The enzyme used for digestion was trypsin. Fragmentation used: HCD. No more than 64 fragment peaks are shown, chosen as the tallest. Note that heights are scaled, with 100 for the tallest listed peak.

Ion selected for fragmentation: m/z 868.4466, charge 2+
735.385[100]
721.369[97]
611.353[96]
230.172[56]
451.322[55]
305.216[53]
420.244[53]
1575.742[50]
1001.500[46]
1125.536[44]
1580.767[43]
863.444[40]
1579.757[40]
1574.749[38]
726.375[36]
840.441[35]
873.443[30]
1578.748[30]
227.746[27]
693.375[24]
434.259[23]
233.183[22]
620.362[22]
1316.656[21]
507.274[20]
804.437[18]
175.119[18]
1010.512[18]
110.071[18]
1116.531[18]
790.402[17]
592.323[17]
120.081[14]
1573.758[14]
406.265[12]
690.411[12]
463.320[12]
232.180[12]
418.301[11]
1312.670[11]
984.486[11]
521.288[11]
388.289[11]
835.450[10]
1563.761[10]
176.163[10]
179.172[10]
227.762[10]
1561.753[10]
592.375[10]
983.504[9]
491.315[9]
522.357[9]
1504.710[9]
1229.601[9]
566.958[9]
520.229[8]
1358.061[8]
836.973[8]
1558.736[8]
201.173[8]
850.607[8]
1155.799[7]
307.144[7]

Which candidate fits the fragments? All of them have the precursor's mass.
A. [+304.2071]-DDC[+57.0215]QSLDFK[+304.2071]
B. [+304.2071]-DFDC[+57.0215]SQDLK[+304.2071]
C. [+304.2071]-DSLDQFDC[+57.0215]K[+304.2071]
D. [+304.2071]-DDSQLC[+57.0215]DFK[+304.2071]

The answer is C, [+304.2071]-DSLDQFDC[+57.0215]K[+304.2071]. The b and y ion matches total 3 for A, 3 for B, 15 for C and 5 for D.

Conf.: 0.99
Peak assignments:
* 451.322 = y(1)+
* 611.353 = y(2)+
* 726.375 = y(3)+
* 873.443 = y(4)+
* 1001.500 = y(5)+
* 1116.531 = y(6)+
* 1229.601 = y(7)+
* 1316.656 = y(8)+
* 420.244 = b(1)+
* 507.274 = b(2)+
* 620.362 = b(3)+
* 735.385 = b(4)+
* 863.444 = b(5)+
* 1010.512 = b(6)+
* 1125.536 = b(7)+
* 983.504 = y(5)-H2O+
* 984.486 = y(5)-NH3+
* 835.450 = a(5)+
* 120.081 = immonium F
* 305.216 = whole tag